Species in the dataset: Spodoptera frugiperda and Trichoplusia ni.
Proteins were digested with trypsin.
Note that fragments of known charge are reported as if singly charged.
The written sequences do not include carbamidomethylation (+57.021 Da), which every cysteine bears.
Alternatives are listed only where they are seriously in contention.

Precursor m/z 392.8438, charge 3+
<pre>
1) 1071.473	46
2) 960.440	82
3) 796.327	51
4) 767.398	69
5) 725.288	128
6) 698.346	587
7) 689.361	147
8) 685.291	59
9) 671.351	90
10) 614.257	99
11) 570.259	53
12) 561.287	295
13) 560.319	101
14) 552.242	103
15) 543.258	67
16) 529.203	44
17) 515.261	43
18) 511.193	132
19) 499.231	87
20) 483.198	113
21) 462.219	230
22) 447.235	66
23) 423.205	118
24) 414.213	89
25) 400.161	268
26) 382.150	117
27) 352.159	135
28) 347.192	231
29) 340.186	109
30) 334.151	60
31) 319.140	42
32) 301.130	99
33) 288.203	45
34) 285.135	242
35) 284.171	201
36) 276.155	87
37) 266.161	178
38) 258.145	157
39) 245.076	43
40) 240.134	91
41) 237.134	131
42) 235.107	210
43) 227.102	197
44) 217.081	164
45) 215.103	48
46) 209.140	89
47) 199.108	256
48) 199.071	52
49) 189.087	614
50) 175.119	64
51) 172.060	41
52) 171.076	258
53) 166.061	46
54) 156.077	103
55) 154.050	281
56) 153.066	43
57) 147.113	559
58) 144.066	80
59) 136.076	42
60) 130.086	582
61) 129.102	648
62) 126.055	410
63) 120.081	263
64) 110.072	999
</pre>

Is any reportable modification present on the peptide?
No, none to report.

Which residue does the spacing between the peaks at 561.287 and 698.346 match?
The observed gap, 137.059, agrees with the residue mass of histidine (H), 137.059.

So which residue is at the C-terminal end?
Lysine, K.

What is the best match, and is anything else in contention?
SEDFHVDAEK (99%)

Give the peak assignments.
110.072 imm(H) | 120.081 imm(F) | 129.102 y1-H2O | 130.086 y1-NH3 | 147.113 y1 | 189.087 a2 | 199.071 b2-H2O | 209.140 int(HV-CO) | 215.103 int(VD) | 217.081 b2 | 237.134 int(HV) | 245.076 int(ED) | 258.145 y2-H2O | 276.155 y2 | 285.135 int(FH) | 347.192 y3 | 352.159 int(HVD) | 400.161 int(DFH) | 462.219 y4 | 499.231 int(DFHV) | 529.203 int(EDFH) | 561.287 y5 | 698.346 y6 | 960.440 y8 | 1071.473 y9-H2O

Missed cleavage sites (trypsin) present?
It has none.

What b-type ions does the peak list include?
b2.

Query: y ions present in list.
y1, y2, y3, y4, y5, y6 and y8.